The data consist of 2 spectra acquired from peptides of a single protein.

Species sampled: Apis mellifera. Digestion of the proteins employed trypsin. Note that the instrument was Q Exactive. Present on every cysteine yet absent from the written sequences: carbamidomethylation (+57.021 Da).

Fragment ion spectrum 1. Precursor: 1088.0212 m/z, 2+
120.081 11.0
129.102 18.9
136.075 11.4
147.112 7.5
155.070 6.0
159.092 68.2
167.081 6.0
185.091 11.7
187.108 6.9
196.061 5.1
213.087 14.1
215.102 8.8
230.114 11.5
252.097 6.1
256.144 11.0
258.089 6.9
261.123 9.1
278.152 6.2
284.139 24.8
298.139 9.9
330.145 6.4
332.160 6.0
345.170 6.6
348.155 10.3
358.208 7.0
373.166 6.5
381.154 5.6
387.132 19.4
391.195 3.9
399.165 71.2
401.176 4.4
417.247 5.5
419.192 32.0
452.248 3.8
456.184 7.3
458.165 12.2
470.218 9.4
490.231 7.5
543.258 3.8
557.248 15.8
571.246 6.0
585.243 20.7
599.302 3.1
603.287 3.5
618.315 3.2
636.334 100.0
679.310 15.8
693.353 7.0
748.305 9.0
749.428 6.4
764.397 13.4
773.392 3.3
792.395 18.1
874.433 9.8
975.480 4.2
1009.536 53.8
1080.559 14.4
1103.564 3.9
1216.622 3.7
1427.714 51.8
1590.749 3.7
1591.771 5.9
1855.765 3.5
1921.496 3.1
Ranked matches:
- DPWWYPSYAPYIPSYAAK (prob. 0.90)
Ion assignments: 636.334 [y6], 399.165 [b3], 159.092 [imm W], 1009.536 [y9], 1427.714 [y13], 419.192 [int. PSYA], 284.139 [int. PW], 585.243 [b4], 129.102 [y1-18], 557.248 [a4], 679.310 [int. PSYAPY], 1080.559 [y10], 213.087 [b2], 185.091 [a2], 136.075 [imm Y], 256.144 [int. PW-28], 348.155 [int. YPS], 470.218 [int. PWW], 261.123 [int. YP], 748.305 [b5], 147.112 [y1], 490.231 [int. PSYAA], 345.170 [int. WW-28], 373.166 [int. WW], 330.145 [int. YPS-18], 332.160 [int. YAP], 381.154 [b3-18], 452.248 [y4], 618.315 [y6-18]

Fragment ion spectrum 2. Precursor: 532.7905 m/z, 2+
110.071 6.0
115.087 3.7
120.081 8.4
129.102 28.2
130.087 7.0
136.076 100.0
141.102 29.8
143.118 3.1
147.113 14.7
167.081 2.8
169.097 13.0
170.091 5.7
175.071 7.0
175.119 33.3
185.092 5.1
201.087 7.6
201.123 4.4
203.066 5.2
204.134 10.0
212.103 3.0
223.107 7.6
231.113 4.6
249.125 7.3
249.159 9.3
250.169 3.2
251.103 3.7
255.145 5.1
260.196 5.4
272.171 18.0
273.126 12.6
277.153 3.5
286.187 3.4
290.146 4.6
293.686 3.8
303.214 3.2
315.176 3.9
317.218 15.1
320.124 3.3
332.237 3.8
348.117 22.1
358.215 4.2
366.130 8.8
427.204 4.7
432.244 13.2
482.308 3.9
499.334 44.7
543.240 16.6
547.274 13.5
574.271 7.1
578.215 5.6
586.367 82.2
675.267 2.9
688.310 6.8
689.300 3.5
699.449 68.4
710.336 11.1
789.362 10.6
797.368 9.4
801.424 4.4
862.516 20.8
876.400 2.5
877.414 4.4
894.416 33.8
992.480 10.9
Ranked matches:
- DSYLSPVKR (prob. 0.99)
Ion assignments: 136.076 [imm Y], 586.367 [y5], 699.449 [y6], 499.334 [y4], 175.119 [y1], 348.117 [b3-18], 862.516 [y7], 249.159 [int. YL-28], 366.130 [b3], 223.107 [int. SY-28], 175.071 [a2], 203.066 [b2], 185.092 [int. SP], 201.123 [int. LS], 482.308 [y4-17], 293.686 [y5^2+], 251.103 [int. SY], 277.153 [int. YL], 286.187 [y2-17], 303.214 [y2], 250.169 [y4^2+], 167.081 [int. SP-18]

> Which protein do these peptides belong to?
Uncharacterized protein LOC409805 isoform X1 (LOC409805, A0A7M7GQ12).

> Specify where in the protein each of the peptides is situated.
DPWWYPSYAPYIPSYAAK (203-220), DSYLSPVKR (228-236).

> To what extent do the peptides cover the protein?
Covered residues: 27/275 (10%).